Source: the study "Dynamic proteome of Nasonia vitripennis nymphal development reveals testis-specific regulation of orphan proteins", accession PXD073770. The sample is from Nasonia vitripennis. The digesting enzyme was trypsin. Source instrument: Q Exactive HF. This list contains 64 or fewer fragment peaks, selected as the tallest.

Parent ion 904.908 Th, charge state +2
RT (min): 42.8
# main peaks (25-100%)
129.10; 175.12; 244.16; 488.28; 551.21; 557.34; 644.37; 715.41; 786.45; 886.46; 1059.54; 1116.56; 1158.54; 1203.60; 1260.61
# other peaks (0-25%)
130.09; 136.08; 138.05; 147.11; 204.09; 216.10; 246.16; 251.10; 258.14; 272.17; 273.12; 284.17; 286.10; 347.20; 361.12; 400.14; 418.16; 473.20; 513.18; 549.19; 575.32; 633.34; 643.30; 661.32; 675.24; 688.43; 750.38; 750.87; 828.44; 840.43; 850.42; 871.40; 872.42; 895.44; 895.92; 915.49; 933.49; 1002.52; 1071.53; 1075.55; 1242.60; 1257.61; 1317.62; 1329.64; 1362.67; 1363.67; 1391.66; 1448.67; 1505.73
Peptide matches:
1) DSTGGMGSGGSEAASPLTAR, very high, 99%
Backbone bonds with an ion: 15 of 19 | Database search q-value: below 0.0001 | Order taken from the database: D1-G4, P16-L17
Peak annotations: y1 175.12, internal TGG 216.10, y2 246.16, b3-H2O 286.10, y3 347.20, b5-H2O 400.14, b5 418.16, b6 549.19, y5 557.34, y6 644.37, b8-H2O 675.24, y7 715.41, y8 786.45, y9 915.49, y10 1002.52, y11 1059.54, y12 1116.56, y13 1203.60, y14-H2O 1242.60, y14 1260.61, y15 1391.66, y16 1448.67